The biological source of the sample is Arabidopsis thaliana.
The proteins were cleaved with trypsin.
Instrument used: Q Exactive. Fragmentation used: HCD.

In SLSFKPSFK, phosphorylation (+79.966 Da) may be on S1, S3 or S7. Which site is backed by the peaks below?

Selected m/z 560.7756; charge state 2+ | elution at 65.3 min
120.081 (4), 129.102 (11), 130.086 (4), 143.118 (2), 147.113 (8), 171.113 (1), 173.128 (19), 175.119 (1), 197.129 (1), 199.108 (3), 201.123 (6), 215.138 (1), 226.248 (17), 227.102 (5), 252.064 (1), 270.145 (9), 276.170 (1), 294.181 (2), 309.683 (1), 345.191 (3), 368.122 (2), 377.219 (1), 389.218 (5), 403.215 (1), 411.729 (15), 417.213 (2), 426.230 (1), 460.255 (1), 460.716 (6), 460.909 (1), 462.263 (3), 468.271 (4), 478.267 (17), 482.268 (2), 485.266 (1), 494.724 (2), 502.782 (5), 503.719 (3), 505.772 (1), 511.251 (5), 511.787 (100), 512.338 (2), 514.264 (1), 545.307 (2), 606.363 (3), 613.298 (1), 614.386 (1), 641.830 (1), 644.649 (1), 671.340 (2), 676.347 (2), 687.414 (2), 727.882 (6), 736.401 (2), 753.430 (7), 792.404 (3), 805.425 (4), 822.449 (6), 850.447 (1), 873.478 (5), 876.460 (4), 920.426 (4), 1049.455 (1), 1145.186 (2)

The site is S3, and the peptide is written SLS[Phospho]FKPSFK. S3, not S1, is consistent with b2 at 201.123, y7^2 at 460.716 and y7 at 920.426. y4 at 478.267, y5 at 606.363 and y6 at 753.430 can be explained by S3 but not by S7.

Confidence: very strong, 99%
Fragment ions:
m/z 120.081: imm(F)
m/z 129.102: y1-H2O
m/z 130.086: y1-NH3
m/z 147.113: y1
m/z 173.128: a2
m/z 201.123: b2
m/z 270.145: b3-H3PO4
m/z 276.170: y2-H2O
m/z 294.181: y2
m/z 368.122: b3
m/z 377.219: y6^2
m/z 411.729: y7-H3PO4^2
m/z 417.213: b4-H3PO4
m/z 460.255: y4-H2O
m/z 460.716: y7^2
m/z 468.271: y8-H3PO4^2
m/z 478.267: y4
m/z 511.787: precursor-H3PO4^2
m/z 545.307: b5-H3PO4
m/z 606.363: y5
m/z 736.401: y6-NH3
m/z 753.430: y6
m/z 822.449: y7-H3PO4
m/z 876.460: b8-H3PO4
m/z 920.426: y7